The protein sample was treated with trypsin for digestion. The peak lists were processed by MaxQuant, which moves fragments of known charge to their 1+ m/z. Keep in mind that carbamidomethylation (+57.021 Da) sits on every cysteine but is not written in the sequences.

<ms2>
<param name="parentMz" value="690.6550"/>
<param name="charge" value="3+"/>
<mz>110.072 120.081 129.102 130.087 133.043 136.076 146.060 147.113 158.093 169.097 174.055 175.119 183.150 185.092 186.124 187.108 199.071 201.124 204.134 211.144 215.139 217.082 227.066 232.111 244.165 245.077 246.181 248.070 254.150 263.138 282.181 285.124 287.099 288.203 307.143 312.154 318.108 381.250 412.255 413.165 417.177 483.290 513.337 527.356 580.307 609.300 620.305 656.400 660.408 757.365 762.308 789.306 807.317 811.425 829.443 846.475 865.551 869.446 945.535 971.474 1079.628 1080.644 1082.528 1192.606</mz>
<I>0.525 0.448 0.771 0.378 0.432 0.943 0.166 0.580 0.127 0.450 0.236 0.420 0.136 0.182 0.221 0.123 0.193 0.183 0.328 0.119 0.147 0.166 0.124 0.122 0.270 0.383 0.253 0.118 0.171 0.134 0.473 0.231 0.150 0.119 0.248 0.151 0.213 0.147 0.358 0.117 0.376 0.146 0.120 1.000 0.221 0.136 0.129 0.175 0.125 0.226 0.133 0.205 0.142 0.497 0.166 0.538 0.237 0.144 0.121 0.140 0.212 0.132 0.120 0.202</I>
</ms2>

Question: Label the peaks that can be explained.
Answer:
147.113 y1
246.181 y2
527.356 y5
656.400 y6
846.475 y7
945.535 y8
1192.606 y10
609.300 y16^3
245.077 b2
807.317 b7
129.102 y1-H2O
130.087 y1-NH3
829.443 y7-NH3
227.066 b2-H2O
789.306 b7-H2O
217.082 a2
282.181 internal PAI
287.099 internal GDN
381.250 internal PAIV
417.177 internal W[Trp->Kynurenin]EP
133.043 immonium C(cam)
136.076 immonium Y

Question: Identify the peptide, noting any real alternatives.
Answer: EDIGDNYASCVW[Trp->Kynurenin]EPAIVK (90%)